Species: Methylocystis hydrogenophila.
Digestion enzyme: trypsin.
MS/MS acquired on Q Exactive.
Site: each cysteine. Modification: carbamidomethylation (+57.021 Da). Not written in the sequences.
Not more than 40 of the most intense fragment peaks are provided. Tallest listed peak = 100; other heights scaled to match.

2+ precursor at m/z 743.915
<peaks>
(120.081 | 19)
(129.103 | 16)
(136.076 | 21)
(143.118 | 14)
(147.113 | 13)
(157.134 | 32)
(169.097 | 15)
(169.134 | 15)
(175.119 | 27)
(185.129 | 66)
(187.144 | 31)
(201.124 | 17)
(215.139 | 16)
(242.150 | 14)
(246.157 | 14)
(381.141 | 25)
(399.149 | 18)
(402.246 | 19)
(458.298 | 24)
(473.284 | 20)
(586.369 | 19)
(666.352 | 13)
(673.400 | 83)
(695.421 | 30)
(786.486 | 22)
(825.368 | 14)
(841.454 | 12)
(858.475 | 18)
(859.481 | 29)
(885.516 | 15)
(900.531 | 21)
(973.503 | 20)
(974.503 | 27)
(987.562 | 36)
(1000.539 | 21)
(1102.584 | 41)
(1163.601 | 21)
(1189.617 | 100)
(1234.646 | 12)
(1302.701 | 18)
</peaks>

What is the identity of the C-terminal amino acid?
R, arginine.

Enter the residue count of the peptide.
15 amino acid residues.

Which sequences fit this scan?
LAISDSNISLAGVAR
Confidence: 99%

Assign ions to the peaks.
a2 157.13, y1 175.12, b2 185.13, int. IS 201.12, int. LAG 242.15, y2 246.16, y4 402.25, y5 473.28, y6 586.37, y7 673.40, y8 786.49, y9 900.53, y10 987.56, y11 1102.58, y12 1189.62, y13 1302.70

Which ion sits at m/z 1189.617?
m/z 1189.617 is assigned as y12, that is, the last 12 residues (SDSNISLAGVAR), charge 1+.

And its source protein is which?
BON domain-containing protein (EHO51_09180, A0A3G8M9G8, Methylocystis rosea), residues 419 to 433.

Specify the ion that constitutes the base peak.
mz=1189.617; ion=y12; description=the last 12 residues (SDSNISLAGVAR), charge 1+

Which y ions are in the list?
y1, y2, y4, y5, y6, y7, y8, y9, y10, y11, y12 and y13.